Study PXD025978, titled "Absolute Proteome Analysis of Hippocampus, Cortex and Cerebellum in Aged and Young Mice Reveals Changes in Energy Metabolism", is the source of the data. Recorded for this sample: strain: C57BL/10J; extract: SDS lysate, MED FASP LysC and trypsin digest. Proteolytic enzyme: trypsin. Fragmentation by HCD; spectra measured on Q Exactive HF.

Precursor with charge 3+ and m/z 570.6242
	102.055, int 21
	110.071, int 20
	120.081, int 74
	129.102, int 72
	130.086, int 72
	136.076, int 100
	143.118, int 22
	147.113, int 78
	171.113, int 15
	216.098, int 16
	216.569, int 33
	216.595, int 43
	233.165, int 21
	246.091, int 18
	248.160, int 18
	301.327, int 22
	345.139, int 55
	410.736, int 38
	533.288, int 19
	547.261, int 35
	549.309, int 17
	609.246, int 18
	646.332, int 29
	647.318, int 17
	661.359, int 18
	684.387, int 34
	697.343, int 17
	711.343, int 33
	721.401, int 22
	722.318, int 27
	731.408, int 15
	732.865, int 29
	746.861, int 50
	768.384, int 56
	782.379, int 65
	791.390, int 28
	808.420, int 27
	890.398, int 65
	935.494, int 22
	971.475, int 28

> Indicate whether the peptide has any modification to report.
No reportable modification.

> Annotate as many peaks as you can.
147.11 y1, 721.40 y6, 410.74 y7²⁺, 935.49 y8, 547.26 b4, 646.33 b5, 890.40 b7, 711.34 b11²⁺, 746.86 b12²⁺, 782.38 b13²⁺, 129.10 y1-H2O, 130.09 y1-NH3, 102.06 imm. E, 120.08 imm. F

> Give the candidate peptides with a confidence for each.
FRENVEDVFREAAK
How sure: 99%

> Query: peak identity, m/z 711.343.
mz=711.343; ion=b11²⁺; description=the first 11 residues (FRENVEDVFRE), charge 2+

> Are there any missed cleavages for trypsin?
2 altogether: after R2 and R10.

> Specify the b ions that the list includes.
b4, b5, b7, b11, b12 and b13.

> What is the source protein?
Rho-related GTP-binding protein RhoF (Rhof, Q8BYP3), residues 177 to 190.